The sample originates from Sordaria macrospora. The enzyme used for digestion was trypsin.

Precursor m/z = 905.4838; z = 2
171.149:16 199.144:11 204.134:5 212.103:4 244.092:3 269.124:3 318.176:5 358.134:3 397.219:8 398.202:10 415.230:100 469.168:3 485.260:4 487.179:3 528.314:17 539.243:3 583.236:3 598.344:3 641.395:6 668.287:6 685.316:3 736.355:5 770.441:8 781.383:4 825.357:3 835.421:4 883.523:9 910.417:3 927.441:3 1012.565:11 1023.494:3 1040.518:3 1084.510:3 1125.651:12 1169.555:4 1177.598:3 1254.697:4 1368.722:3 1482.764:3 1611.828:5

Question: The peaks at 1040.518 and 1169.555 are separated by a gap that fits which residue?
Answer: Spacing 129.037 -> glutamate (E), residue mass 129.043.

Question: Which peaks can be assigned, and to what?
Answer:
y4: 415.230
y5: 528.314
a2: 171.149
y10: 1125.651
y9: 1012.565
b2: 199.144
y4-NH3: 398.202
y8: 883.523
y4-H2O: 397.219
y7: 770.441
y6: 641.395
b6-NH3: 668.287
y2: 204.134
y3: 318.176
y14: 1611.828
b10: 1169.555
internal ELEL: 485.260
y11: 1254.697
internal PN: 212.103
b5-NH3: 539.243
internal EN: 244.092
internal ENN: 358.134
b6: 685.316
internal ENNE: 487.179
y13: 1482.764
y12: 1368.722
b8: 927.441
b9-NH3: 1023.494
b8-NH3: 910.417
internal PNG: 269.124
b9: 1040.518

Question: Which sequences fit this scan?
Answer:
1) VVENNELELEIIPNGK	0.99

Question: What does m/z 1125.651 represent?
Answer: m/z 1125.651 corresponds to y10, i.e. the last 10 residues (LELEIIPNGK), charge 1+.

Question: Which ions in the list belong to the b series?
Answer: b2, b6, b8, b9 and b10.